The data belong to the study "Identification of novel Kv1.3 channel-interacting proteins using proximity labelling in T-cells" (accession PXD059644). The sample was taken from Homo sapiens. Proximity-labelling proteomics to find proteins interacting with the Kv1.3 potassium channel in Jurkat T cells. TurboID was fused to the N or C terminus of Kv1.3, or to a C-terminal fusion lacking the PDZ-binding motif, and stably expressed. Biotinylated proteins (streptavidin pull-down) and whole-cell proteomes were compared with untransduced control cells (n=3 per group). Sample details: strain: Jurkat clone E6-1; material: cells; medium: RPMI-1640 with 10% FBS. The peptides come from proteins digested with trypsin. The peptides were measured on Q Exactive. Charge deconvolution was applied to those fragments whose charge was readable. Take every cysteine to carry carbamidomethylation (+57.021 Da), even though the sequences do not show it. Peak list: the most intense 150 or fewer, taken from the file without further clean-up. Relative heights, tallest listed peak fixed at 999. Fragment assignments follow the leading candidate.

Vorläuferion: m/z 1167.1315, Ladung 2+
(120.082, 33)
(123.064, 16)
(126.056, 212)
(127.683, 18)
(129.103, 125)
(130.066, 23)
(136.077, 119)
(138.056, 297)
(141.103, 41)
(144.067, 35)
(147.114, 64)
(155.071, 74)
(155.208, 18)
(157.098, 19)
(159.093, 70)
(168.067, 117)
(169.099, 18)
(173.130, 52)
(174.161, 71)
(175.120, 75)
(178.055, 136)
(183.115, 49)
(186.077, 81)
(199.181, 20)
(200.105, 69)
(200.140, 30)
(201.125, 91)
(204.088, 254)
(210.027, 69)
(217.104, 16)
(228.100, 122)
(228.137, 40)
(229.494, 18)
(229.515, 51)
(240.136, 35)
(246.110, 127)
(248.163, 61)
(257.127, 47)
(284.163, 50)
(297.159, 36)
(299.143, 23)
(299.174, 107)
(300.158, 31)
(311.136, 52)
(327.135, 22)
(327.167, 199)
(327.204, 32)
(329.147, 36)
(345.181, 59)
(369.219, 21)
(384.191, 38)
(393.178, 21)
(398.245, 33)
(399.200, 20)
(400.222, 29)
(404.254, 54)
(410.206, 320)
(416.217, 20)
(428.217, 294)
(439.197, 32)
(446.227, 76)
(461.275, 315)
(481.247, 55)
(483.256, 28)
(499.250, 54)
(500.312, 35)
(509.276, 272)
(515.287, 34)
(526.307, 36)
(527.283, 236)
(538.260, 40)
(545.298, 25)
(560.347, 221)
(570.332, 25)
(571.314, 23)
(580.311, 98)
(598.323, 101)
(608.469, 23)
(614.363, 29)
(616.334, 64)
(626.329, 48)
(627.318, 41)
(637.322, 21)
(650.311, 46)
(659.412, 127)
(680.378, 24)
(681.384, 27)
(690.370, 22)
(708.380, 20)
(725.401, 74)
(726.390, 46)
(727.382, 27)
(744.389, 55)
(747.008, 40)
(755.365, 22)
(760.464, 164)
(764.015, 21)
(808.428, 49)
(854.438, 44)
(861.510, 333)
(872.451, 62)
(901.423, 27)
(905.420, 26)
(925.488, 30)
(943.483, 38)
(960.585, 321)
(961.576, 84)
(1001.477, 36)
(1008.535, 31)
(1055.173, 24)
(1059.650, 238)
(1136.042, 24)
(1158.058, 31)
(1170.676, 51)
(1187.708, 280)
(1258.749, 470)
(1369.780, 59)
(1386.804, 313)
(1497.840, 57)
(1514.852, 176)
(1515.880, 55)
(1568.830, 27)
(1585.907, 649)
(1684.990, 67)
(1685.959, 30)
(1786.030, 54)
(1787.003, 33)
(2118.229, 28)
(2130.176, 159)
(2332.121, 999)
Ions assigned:
| m/z | ion |
|---|---|
| 129.103 | y1-H2O |
| 138.056 | ox HexNAc fragment |
| 144.067 | ox HexNAc fragment |
| 147.114 | y1 |
| 157.098 | int(VG) |
| 168.067 | ox HexNAc-2H2O |
| 173.130 | int(TV-CO) |
| 183.115 | int(TV-H2O) |
| 186.077 | ox HexNAc-H2O |
| 200.105 | int(AQ) |
| 200.140 | int(QV-CO) |
| 201.125 | int(TV) |
| 204.088 | ox HexNAc |
| 228.100 | b3-H2O |
| 228.137 | int(QV) |
| 246.110 | b3 |
| 248.163 | y2 |
| 257.127 | int(QQ) |
| 299.174 | int(VAQ) |
| 327.167 | b4-H2O |
| 327.204 | int(QVV) |
| 345.181 | b4 |
| 398.245 | int(AQVV) |
| 399.200 | int(AQQA) |
| 400.222 | int(TVAQ) |
| 404.254 | y4 |
| 428.217 | b5-H2O |
| 446.227 | b5 |
| 461.275 | y5 |
| 527.283 | b6-H2O |
| 560.347 | y6 |
| 598.323 | b7-H2O |
| 616.334 | b7 |
| 659.412 | y7 |
| 726.390 | b8-H2O |
| 744.389 | b8 |
| 760.464 | y8 |
| 854.438 | b9-H2O |
| 861.510 | y9 |
| 872.451 | b9 |
| 925.488 | b10-H2O |
| 943.483 | b10 |
| 960.585 | y10 |
| 1059.650 | y11 |
| 1170.676 | y12-NH3 |
| 1187.708 | y12 |
| 1258.749 | y13 |
| 1369.780 | y14-NH3 |
| 1386.804 | y14 |
| 1497.840 | y15-NH3 |
| 1514.852 | y15 |
| 1585.907 | y16 |
| 1684.990 | y17 |
| 1786.030 | y18 |
| 2130.176 | Y0 |
Top hit: SGTVTVAQQAQVVTTVVGGVTK with O-linked sugar of composition HexNAc1 (+203.079 Da) (unlocalised)
Certainty: 90%
Close rivals: none
Precursor neutral mass: 2332.248 Da